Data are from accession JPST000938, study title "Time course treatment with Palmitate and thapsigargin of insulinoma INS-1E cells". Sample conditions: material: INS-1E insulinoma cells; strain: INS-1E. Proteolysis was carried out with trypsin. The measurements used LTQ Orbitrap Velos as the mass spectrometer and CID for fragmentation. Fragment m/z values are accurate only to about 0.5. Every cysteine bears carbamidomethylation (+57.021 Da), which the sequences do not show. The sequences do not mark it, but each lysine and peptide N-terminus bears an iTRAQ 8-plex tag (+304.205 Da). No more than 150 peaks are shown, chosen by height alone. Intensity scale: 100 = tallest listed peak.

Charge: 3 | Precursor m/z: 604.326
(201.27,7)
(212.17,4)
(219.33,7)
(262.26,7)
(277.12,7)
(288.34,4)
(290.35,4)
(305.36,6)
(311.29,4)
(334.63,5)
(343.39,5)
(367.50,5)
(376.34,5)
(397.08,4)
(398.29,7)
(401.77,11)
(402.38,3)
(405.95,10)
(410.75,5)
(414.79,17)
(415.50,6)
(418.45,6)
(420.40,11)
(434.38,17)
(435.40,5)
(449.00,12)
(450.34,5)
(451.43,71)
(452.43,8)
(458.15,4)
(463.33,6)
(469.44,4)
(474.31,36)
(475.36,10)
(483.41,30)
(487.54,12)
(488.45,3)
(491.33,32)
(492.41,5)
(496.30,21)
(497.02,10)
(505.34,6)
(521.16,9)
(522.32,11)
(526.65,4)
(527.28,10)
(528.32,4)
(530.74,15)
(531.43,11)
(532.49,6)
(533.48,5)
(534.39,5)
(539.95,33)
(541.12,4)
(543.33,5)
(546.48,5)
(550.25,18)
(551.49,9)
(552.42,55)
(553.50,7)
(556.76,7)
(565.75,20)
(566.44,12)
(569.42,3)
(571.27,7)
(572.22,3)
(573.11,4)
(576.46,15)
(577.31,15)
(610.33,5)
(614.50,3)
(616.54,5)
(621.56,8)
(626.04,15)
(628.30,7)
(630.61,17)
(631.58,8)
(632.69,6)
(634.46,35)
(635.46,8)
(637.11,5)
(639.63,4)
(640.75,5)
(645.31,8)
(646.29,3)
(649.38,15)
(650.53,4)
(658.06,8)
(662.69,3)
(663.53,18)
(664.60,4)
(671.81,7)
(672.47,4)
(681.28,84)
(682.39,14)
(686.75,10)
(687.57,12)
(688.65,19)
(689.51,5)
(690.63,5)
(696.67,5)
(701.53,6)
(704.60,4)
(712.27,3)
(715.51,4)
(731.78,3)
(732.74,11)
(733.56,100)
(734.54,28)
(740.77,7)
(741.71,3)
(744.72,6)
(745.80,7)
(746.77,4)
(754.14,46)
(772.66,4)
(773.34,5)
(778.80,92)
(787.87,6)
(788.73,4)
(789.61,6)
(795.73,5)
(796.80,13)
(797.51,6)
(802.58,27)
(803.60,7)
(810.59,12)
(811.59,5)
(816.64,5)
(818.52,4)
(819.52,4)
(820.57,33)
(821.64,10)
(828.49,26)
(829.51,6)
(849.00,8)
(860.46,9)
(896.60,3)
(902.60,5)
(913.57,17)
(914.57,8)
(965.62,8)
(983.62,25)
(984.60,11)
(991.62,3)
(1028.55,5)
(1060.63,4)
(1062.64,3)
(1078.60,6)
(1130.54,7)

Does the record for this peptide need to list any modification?
Yes. Present: oxidation on M7.

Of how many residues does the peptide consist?
A total of 10 residues.

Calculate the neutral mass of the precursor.
Multiplying (m/z − 1.00728) by 3 gives a neutral mass of 1809.956 Da.

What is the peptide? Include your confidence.
  DTLVSYM[Oxidation]ETK [99%]

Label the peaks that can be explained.
  401.77 b5-H2O^2
  414.79 y4^2
  420.40 b1
  434.38 y1-NH3
  435.40 y1-NH3 isotope
  451.43 y1
  452.43 y1 isotope
  483.41 b6-H2O^2
  496.30 y5^2
  539.95 y6^2
  552.42 y2
  553.50 y2 isotope
  630.61 b8^2
  634.46 b3
  635.46 b3 isotope
  681.28 b9^2
  687.57 y9-H2O^2
  715.51 b4-H2O
  733.56 b4
  734.54 b4 isotope
  802.58 b5-H2O
  803.60 b5-H2O isotope
  820.57 b5
  821.64 b5 isotope
  828.49 y4
  829.51 y4 isotope
  983.62 b6
  984.60 b6 isotope
  991.62 y5
  1078.60 y6

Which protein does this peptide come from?
Ring finger protein 213 (Rnf213, A0A8I6AKP6, Rattus norvegicus), residues 5111 to 5120.

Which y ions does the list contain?
y1, y2, y4, y5 and y6.